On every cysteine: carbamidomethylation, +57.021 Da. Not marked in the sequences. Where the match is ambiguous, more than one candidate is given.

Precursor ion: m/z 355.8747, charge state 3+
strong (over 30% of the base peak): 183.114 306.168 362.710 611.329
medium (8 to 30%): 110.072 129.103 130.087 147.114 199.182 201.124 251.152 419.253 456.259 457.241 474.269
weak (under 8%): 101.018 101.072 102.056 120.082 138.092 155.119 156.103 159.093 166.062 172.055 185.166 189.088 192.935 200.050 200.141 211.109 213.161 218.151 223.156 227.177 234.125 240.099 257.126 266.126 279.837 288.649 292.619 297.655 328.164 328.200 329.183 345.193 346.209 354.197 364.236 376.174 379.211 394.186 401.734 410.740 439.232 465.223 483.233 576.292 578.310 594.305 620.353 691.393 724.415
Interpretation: Q[+0.9840]VLLHQQAK (99%)
Modified residues: deamidation on Q1; Chemical formula: C47H80N14O14; Precursor mass error: +4.1 ppm; Matched intensity: 72%; Backbone bonds with an ion: 7 of 8; Protein match: Lactotransferrin (LTF, P02788); Location: 630-638; Organism: Homo sapiens; Measured neutral mass: 1064.602 Da; Residues whose order the peaks leave open: Q1-V2
Interpreted peaks: 147.114 y1 +K, 218.151 y2 +A, 346.209 y3 +Q, 474.269 y4 +Q, 611.329 y5 +H, 306.168 y5++, 724.415 y6 +L, 362.710 y6++, 419.253 y7++ +L, 279.837 y7+++, 129.103 y1-H2O, 130.087 y1-NH3, 200.141 y2-H2O, 328.200 y3-H2O, 329.183 y3-NH3, 456.259 y4-H2O, 457.241 y4-NH3, 594.305 y5-NH3, 297.655 y5-NH3++, 354.197 y6-NH3++, 410.740 y7-NH3++, 211.109 b2-H2O, 102.056 a1, 201.124 a2, 185.166 int(VL-CO), 199.182 int(LL-CO), 213.161 int(VL), 223.156 int(LH-CO), 227.177 int(LL), 251.152 int(LH), 257.126 int(QQ), 266.126 int(HQ), 328.164 int(QQA), 364.236 int(LLH), 379.211 int(LHQ), 394.186 int(HQQ), 465.223 int(HQQA), 101.072 imm Q, 110.072 imm H

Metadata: Organism: Homo sapiens. Recorded for this sample: material: saliva; clinical group: healthy; fraction: 8. The digestion used trypsin. Note that fragmentation was by HCD.